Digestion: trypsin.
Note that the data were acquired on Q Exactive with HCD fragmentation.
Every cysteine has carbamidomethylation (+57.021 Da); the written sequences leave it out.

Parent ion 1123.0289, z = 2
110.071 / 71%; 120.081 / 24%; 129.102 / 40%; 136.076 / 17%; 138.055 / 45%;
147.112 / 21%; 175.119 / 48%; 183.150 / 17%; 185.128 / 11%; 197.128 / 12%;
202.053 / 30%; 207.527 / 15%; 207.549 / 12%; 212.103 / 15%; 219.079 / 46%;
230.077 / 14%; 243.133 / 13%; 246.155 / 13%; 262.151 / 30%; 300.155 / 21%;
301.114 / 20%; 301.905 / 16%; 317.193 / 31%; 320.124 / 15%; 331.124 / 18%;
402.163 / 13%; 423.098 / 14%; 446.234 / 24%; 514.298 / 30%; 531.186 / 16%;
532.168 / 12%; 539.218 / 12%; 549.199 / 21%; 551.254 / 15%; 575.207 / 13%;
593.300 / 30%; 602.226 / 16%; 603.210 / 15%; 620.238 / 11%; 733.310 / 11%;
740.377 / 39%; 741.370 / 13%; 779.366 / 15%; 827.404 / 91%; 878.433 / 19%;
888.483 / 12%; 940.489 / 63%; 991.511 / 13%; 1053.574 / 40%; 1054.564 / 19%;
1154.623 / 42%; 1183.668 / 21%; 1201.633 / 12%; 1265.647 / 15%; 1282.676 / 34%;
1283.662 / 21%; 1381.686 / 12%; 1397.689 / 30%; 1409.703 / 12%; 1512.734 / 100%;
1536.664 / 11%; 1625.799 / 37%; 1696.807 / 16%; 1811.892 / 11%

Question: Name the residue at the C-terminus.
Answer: It is arginine (R).

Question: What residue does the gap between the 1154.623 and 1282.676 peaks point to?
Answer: gap=128.053; residue=glutamine (Q); residue mass=128.059

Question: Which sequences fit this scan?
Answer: AM(ox)TNDAIDDQTLLSFFEAAR 0.99

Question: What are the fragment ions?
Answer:
- 120.081: imm. F
- 175.119: y1
- 185.128: internal-AI
- 219.079: b2
- 230.077: internal-ND
- 246.155: y2
- 300.155: internal-DAI
- 301.114: internal-NDA
- 317.193: y3
- 320.124: b3
- 331.124: internal-TND
- 402.163: internal-TNDA
- 446.234: y4
- 531.186: b5-H2O
- 532.168: b5-NH3
- 549.199: b5
- 593.300: y5
- 602.226: b6-H2O
- 603.210: b6-NH3
- 620.238: b6
- 733.310: b7
- 740.377: y6
- 827.404: y7
- 940.489: y8
- 1053.574: y9
- 1154.623: y10
- 1265.647: y11-NH3
- 1282.676: y11
- 1397.689: y12
- 1512.734: y13
- 1625.799: y14
- 1811.892: y16

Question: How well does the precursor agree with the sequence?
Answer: Calculated m/z 1123.0257 implies an error of +2.8 ppm.

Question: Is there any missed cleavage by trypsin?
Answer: Missed sites: 0.

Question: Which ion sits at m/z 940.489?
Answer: The m/z 940.489 peak is y8, meaning the last 8 residues (LSFFEAAR), charge 1+.